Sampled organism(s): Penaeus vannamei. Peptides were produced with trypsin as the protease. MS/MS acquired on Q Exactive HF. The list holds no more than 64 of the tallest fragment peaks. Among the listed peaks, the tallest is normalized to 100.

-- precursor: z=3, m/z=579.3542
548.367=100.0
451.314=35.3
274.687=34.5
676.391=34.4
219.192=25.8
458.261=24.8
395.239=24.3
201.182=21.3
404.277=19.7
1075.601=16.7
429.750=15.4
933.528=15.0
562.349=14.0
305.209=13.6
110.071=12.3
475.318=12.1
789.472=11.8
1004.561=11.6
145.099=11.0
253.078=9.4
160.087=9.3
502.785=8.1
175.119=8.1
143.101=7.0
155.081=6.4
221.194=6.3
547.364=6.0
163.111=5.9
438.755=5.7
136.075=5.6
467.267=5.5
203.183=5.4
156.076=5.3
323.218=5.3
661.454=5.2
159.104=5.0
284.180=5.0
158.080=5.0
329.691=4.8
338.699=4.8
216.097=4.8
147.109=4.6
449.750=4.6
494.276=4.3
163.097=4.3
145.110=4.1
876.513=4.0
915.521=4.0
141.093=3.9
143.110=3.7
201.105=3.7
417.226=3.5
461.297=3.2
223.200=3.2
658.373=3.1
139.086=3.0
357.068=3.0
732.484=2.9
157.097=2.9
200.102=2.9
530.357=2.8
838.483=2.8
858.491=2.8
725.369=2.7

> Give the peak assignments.
| m/z | ion |
|---|---|
| 200.102 | int GAA |
| 216.097 | int SGA |
| 274.687 | y2^2 |
| 305.209 | tag ion |
| 404.277 | b1 |
| 451.314 | y1 |
| 475.318 | b2 |
| 530.357 | y2-18 |
| 548.367 | y2 |
| 562.349 | b3 |
| 658.373 | b4-18 |
| 661.454 | y3 |
| 676.391 | b4 |
| 732.484 | y4 |
| 789.472 | b5 |
| 858.491 | b6-18 |
| 876.513 | b6 |
| 915.521 | b7-18 |
| 933.528 | b7 |
| 1004.561 | b8 |
| 1075.601 | b9 |

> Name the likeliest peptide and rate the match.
{"[iTRAQ8plex]-VASNLSGAALPK[iTRAQ8plex]": 0.99}

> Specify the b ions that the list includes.
b1, b2, b3, b4, b5, b6, b7, b8 and b9.

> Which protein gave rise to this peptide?
Glycine cleavage system P protein (C7M84_016558, A0A3R7MMD6), residues 563 to 574.

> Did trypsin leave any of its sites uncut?
No site was missed.